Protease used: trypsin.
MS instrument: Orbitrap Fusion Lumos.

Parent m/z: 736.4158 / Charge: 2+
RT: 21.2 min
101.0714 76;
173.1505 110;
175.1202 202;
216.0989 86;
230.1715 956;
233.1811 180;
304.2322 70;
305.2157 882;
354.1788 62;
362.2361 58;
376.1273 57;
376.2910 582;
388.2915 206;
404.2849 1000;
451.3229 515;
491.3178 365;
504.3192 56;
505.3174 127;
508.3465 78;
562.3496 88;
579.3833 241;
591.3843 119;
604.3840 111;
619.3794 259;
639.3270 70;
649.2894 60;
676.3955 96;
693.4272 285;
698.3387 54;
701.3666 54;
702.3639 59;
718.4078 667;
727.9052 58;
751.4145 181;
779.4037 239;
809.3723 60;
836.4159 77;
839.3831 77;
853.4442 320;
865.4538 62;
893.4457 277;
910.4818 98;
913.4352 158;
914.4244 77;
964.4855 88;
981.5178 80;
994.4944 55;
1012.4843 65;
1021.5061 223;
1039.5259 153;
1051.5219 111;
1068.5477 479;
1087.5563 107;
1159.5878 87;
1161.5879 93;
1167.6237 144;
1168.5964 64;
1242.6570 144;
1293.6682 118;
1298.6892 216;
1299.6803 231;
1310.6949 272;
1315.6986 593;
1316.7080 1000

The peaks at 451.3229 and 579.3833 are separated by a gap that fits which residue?
Between the peaks lies a gap of 128.0604, matching glutamine (Q), for which the residue mass is 128.0586.

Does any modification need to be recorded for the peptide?
Yes. Reportable: a TMTpro tag on the N-terminus, carbamidomethylation on C4 and a TMTpro tag on K7.

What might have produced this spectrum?
(tmtpro)-VSQC(cam)NQK(tmtpro) [high, 99%]

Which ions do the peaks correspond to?
101.0714 imm(Q); 305.2157 intact tag; 376.2910 a1+; 404.2849 b1+; 451.3229 y1+; 491.3178 b2+; 562.3496 y2-NH3+; 579.3833 y2+; 591.3843 a3+; 619.3794 b3+; 676.3955 y3-NH3+; 693.4272 y3+; 727.9052 p-NH3++; 751.4145 a4+; 779.4037 b4+; 836.4159 y4-NH3+; 853.4442 y4+; 865.4538 a5+; 893.4457 b5+; 964.4855 y5-NH3+; 981.5178 y5+; 1021.5061 b6+; 1051.5219 y6-NH3+; 1068.5477 y6+

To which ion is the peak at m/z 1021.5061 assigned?
Peak at m/z 1021.5061, assigned b6+: the first 6 residues (VSQCNQ), charge 1+.

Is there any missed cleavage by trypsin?
No missed sites.

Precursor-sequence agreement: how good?
The m/z calculates to 736.4128, so the error is +4.1 ppm.